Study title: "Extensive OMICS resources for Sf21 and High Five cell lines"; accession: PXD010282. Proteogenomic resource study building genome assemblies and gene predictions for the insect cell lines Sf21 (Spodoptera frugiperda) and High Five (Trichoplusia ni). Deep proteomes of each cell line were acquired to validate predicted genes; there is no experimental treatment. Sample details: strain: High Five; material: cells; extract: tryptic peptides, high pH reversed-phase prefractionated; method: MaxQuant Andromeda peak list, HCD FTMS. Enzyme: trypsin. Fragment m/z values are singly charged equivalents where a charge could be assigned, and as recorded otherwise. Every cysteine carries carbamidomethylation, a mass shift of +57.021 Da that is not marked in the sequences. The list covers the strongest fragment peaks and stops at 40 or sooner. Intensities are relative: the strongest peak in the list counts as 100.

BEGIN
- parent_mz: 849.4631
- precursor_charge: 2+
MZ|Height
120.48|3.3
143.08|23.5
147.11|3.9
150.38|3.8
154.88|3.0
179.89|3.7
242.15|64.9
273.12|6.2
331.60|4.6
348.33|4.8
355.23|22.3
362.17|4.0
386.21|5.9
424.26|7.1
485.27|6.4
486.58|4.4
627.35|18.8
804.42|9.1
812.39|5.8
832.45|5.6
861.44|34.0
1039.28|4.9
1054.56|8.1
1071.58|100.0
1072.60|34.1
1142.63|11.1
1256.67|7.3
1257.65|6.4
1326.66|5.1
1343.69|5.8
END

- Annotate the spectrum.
  147.11 → y1+
804.42 → y7+
861.44 → y8+
1071.58 → y10+
1142.63 → y11+
1256.67 → y12+
1343.69 → y13+
143.08 → b1+
242.15 → b2+
355.23 → b3+
627.35 → b6+
1054.56 → y10-NH3+
1326.66 → y13-NH3+
424.26 → b4-H2O+
273.12 → internal-SNA
386.21 → internal-LSNA

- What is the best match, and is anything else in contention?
  [Carbamyl]-VVLSNAPLGSSNQQIK
Match probability: 85%
Not ruled out: another sequence or form (confidence 15%)